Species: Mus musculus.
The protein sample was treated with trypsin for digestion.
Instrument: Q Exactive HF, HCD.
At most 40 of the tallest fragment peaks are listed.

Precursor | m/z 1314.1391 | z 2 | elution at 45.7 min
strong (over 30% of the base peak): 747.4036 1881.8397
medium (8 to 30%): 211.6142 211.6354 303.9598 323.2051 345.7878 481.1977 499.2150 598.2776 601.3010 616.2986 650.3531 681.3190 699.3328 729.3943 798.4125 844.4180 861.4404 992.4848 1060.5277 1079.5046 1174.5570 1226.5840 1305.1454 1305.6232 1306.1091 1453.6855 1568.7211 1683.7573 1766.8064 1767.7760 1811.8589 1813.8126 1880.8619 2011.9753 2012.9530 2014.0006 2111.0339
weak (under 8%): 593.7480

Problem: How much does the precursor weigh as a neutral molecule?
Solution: First m/z − 1.00728, then × 2: 2626.264 Da.

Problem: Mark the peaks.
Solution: 650.3531 [y5], 747.4036 [y6], 861.4404 [y7], 992.4848 [y8], 1079.5046 [y9], 1226.5840 [y10], 1453.6855 [y12], 1568.7211 [y13], 1683.7573 [y14], 1811.8589 [y15], 2011.9753 [y17], 2111.0339 [y18], 616.2986 [b7], 1174.5570 [b12], 1766.8064 [b17], 1880.8619 [b18], 729.3943 [y6-H2O], 844.4180 [y7-NH3], 499.2150 [b6-H2O], 598.2776 [b7-H2O], 699.3328 [b8-H2O], 798.4125 [b9-H2O], 1305.1454 [precursor-H2O++], 1305.6232 [precursor-NH3++], 323.2051 [internal PPK]

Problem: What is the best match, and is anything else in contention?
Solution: TEGGATVTVKDDQVFSMNPPKYDK
Confidence: 99%

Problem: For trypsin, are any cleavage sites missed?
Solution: 2 missed, following K10 and K21.

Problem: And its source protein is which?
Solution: Myosin-4 (Myh4, Q5SX39), residues 64 to 87.

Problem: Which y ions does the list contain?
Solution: y5, y6, y7, y8, y9, y10, y12, y13, y14, y15, y17 and y18.

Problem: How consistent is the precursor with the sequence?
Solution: The mass error is +2.0 ppm, as the calculated m/z is 1314.1365.